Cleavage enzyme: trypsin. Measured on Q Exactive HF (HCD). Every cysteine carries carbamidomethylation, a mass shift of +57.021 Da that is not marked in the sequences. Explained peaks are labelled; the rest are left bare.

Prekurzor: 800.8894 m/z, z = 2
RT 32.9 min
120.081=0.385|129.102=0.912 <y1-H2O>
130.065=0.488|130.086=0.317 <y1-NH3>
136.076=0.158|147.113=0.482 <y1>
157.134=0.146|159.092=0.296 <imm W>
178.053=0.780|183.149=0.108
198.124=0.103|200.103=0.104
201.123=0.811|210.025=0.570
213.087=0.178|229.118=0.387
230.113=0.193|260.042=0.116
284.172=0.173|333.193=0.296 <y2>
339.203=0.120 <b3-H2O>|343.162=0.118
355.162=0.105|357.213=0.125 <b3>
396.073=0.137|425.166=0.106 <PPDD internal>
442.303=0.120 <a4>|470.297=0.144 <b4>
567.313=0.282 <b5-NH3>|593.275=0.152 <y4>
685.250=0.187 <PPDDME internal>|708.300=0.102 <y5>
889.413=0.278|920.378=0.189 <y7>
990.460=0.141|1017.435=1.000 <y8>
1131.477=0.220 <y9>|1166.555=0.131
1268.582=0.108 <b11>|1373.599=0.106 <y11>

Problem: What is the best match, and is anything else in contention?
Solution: KVEINPPDDMEWK
How sure: confident, 99%

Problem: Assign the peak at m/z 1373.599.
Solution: m/z 1373.599 is y11: the last 11 residues (EINPPDDMEWK), charge 1+.